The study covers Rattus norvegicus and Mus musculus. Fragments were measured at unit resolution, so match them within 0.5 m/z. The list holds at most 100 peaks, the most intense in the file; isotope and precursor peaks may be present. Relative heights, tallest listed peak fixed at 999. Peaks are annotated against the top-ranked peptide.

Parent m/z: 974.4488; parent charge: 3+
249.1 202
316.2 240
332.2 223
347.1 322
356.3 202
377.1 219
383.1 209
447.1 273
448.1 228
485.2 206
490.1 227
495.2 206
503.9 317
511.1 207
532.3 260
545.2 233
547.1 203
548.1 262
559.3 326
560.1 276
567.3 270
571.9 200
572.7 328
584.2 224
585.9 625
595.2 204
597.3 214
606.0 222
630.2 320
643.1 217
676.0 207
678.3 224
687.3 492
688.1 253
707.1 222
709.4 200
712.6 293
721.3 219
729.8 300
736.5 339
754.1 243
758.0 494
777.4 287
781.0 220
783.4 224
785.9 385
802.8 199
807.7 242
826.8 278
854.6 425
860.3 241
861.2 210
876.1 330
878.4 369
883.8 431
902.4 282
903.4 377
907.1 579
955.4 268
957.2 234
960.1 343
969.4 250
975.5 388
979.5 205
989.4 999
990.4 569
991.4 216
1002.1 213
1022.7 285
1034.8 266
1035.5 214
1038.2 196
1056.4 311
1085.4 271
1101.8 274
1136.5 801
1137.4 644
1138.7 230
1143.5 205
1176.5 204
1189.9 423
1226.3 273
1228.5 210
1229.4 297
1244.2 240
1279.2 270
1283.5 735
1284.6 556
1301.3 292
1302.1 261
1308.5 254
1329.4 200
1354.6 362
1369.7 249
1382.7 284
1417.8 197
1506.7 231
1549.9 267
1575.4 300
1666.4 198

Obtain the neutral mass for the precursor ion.
2920.325 Da. Working: subtract the proton mass 1.00728 from the m/z, then multiply by 3.

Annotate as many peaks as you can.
[(347.1, "y(3) +TAR"), (630.2, "y(6) +PGE"), (687.3, "y(7) +G"), (902.4, "y(9) +SQ"), (989.4, "y(10) +S"), (495.2, "y(10)++"), (1136.5, "y(11) +F"), (1283.5, "y(12) +F"), (1354.6, "y(13) +A"), (1022.7, "y(19)++"), (249.1, "b(2) +TM[Oxidation]"), (678.3, "b(6)"), (777.4, "b(7) +V"), (878.4, "b(8) +T"), (547.1, "b(5)-H2O"), (1279.2, "b(24)-H2O++"), (990.4, "y(10) 13C"), (1137.4, "y(11) 13C"), (1284.6, "y(12) 13C")]

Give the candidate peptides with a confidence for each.
TM[Oxidation]TQSLVTLAEDNM[Oxidation]AFFSSQGPGETAR (near certain, 99%)

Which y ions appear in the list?
y3, y6, y7, y9, y10, y11, y12, y13 and y19.

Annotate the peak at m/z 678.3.
The peak at m/z 678.3 is assigned to b(6), which represents the first 6 residues (TMTQSL), charge 1+.

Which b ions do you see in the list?
b2, b6, b7 and b8.